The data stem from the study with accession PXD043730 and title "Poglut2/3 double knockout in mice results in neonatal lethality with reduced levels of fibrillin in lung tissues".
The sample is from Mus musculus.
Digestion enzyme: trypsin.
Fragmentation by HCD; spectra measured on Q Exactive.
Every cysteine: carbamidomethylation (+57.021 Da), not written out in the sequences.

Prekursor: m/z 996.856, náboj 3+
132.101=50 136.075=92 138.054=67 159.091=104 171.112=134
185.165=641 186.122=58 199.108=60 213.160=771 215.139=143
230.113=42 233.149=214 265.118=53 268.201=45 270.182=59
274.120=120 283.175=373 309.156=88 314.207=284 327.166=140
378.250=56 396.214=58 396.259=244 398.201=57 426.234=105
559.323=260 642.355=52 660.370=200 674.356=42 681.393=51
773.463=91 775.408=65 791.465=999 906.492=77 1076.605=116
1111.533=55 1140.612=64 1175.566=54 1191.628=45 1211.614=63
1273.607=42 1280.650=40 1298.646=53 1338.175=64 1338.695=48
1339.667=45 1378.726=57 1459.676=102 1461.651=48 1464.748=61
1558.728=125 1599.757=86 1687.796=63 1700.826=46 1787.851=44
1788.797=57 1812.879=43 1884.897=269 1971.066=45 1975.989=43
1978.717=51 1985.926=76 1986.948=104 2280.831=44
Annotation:
ion	m/z
y1	132.10
Imm-Y	136.08
Imm-W	159.09
int(GL)	171.11
a2	185.17
int(GK)	186.12
int(TP)	199.11
b2	213.16
y2-18	215.14
int(TQ)	230.11
y2	233.15
int(YT)	265.12
int(SW)	274.12
int(PGK)	283.18
int(PTQ-18)	309.16
b3	314.21
int(PTQ)	327.17
y3	396.21
int(PGKL)	396.26
int(DPGK)	398.20
int(PTQV)	426.23
int(PGKLY)	559.32
int(PGKLYT)	660.37
y7-18	773.46
y7	791.47
y8	906.49
y10	1076.61
b10	1140.61
y11	1191.63
y23-18(2+)	1280.65
y24(2+)	1338.18
b25(2+)	1378.73
y13	1464.75
Sequence: VLTPTQVMNRPSSISWDGLDPGKLYTL (0.90)
Share of listed intensity explained: 74%
Bond coverage: 11 of 26
Protein: Phosphatidylethanolamine-binding protein 1 (Pebp1, P70296)
Position in protein: 40-66
Protein's organism: Mus musculus
Specificity: one end was not made by the enzyme
Stretches of unproven order: V1-L2, P4-R10, P11-I14, S15-W16, G18-L19, P21-L24